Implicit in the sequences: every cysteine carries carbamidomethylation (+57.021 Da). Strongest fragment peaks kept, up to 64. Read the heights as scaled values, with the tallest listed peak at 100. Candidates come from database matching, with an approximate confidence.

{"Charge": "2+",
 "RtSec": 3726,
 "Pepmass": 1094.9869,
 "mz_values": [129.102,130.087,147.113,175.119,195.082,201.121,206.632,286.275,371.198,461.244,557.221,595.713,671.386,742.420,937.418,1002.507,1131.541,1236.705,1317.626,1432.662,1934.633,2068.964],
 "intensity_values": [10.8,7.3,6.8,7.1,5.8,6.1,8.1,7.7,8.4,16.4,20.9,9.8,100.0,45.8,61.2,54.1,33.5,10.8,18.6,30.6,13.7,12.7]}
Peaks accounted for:
- 175.119: y1
- 461.244: y4
- 671.386: y6
- 742.420: y7
- 1002.507: y9
- 1131.541: y10
- 1317.626: y11
- 1432.662: y12
- 937.418: y16 2+
- 557.221: internal PSQED
Best hit: WEPSQEDWEEMAPLSQAR (confidence 0.99)
Modified residues: none
Explained intensity: 78%
Protein: Kelch-like protein 33 (KLHL33, A6NCF5)
Protein positions: 295-312
Taxon: Homo sapiens
Observed mass: 2187.959 Da

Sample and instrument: The sample originates from Homo sapiens. The sample was digested using trypsin. Dissociation method: HCD.